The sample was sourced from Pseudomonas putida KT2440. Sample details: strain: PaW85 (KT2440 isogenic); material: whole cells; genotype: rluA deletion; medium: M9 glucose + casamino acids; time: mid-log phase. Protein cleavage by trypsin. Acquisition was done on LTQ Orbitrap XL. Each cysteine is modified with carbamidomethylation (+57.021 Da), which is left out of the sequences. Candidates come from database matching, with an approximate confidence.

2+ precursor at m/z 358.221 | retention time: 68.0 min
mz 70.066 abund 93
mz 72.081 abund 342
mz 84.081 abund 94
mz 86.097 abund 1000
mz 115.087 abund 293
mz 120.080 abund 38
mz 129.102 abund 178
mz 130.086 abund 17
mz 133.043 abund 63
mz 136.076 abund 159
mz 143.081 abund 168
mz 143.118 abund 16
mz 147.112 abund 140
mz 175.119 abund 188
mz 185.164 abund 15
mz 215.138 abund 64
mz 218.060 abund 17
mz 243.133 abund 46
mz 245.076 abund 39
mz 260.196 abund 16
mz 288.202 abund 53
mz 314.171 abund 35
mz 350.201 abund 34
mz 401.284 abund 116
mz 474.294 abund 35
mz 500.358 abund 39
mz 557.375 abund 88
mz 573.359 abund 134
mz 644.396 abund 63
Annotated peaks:
72.081 imm(V)
84.081 imm(K-NH3)
86.097 imm(L/I)
115.087 a2
129.102 y1-H2O
130.086 y1-NH3
143.081 b2
147.112 y1
260.196 y2
314.171 int VDV
474.294 y4
573.359 y5
644.396 y6
Likeliest peptide: AAVDVLK
Posterior probability: 99%
Other contenders: none close
Mods: none
Intensity explained: 70%
Protein match: Mannose/glucose ABC transporter, glucose-binding periplasmic protein (gtsA, Q88P38)
Protein positions: 43-49
Organism: Pseudomonas putida
Precursor neutral mass: 714.427 Da